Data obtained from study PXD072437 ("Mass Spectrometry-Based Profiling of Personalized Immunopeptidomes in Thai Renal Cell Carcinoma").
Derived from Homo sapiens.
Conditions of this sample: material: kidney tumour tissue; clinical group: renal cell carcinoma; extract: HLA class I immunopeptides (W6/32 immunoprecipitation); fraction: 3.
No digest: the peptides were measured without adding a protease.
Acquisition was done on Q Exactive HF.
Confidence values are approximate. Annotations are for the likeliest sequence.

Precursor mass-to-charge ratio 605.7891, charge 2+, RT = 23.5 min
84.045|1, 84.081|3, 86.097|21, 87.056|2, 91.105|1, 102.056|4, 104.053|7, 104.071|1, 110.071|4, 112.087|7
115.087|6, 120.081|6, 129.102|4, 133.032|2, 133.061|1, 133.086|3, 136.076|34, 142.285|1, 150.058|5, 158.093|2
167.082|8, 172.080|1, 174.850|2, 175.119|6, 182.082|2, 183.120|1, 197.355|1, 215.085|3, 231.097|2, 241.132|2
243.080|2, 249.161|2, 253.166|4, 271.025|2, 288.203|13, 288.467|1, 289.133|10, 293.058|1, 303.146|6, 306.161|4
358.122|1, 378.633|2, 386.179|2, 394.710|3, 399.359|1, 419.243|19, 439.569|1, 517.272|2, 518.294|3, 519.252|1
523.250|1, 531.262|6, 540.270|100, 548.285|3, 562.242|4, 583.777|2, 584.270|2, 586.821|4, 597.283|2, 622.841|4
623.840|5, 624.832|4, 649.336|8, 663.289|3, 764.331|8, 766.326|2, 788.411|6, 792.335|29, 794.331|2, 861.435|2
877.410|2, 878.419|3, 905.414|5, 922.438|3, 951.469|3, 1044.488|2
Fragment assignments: y1 +M = 150.058; y2 +R = 306.161; y3 +I = 419.243; y4 +E = 548.285; y5 +T = 649.336; b2 +[Gln->pyro-Glu]-QM = 243.080; b4 +YR = 562.242; b5 +T = 663.289; b6 +E = 792.335; b7 +I = 905.414; b8^2 +R = 531.262; y2-NH3 = 289.133; y6-NH3 = 788.411; y6-NH3^2 = 394.710; y7-NH3 = 951.469; b8-NH3 = 1044.488; a1 = 84.045; a2 = 215.085; internal-TE = 231.097; L/I immonium = 86.097; E immonium = 102.056; M immonium = 104.053; R-NH3 immonium = 112.087; Y immonium = 136.076
Interpretation: [Gln->pyro-Glu]-QMYRTEIRM
Match probability: 0.99
Modifications: cyclisation to pyroglutamate on the N-terminus
Elemental formula: C51H83N15O15S2
Calculated monoisotopic mass: 1209.5634 Da
Mass error: +0.2 ppm
Matched intensity: 43%
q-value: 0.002
Taxon: Homo sapiens
Residues whose order the peaks leave open: Q1-M2, Y3-R4